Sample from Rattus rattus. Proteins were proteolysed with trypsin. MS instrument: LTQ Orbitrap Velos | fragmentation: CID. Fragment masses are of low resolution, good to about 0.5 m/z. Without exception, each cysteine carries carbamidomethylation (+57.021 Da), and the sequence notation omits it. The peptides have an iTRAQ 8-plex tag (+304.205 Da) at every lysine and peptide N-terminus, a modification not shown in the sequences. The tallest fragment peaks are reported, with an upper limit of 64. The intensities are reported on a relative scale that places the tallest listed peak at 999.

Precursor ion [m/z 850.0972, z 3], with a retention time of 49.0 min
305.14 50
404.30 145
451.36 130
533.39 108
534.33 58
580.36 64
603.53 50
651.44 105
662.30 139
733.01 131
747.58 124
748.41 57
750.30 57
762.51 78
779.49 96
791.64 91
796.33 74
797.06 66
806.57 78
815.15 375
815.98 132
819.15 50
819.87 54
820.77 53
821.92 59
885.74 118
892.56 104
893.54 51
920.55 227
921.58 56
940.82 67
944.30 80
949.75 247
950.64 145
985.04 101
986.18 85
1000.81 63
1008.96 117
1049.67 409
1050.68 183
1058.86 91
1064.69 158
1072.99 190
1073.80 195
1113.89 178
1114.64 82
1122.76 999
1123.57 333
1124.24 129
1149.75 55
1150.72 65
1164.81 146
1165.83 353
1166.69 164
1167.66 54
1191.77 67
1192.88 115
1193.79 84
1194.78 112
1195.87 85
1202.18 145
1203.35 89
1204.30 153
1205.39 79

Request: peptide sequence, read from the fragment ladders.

The 3+ precursor ion, m/z 850.0972, has neutral mass 2547.270 Da.

Reading from the C-terminal end, the y series starts at water plus a proton (19.018):
y1 451.36: +432.34 = K(+304.21)
y2 580.36: +129.00 = E
y3 651.44: +71.08 = A
y4 779.49: +128.05 = Q
y5 892.56: +113.07 = L/I
Spacing between the final y ion and MH+: 1655.72 = an unread stretch

The b ladder begins at 1.007 (a proton) and is read from the N-terminus:
b1 404.30: +403.29 = V with the terminal +304.21
b2 533.39: +129.09 = E
b3 662.30: +128.91 = E
b4 791.64: +129.34 = E
b5 920.55: +128.91 = E

The complement of y 892.56 lies 736.17 from b 920.55: an unread stretch

These singly charged ions give only part of the sequence: VEEEE{736.17}LQAEK. Leu and Ile weigh the same, so both are written L.

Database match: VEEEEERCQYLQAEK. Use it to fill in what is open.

Gap 736.17 -> ERC(cam)QY (736.296)
Calculated mass 2547.274 Da; observed 2547.270 Da.

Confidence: almost certain
Identified fragments: 1049.67 [b14^2 or b6]; 815.15 [y10^2]; 949.75 [b12^2]; 920.55 [b5]; 1072.99 [y14^2]; 404.30 [b1]; 662.30 [b3]; 451.36 [y1]; 747.58 [b9^2]; 885.74 [b11^2]; 1008.96 [y13^2]; 533.39 [b2]; 651.44 [y3]; 892.56 [y5]; 985.04 [b13^2]; 779.49 [y4]; 791.64 [b4]; 944.30 [y12^2]; 762.51 [y4-NH3]; 580.36 [y2]; 750.30 [y9^2]; 921.58 [b5 isotope]; 819.87 [b10-H2O^2]; 893.54 [y5 isotope]; 603.53 [b7^2]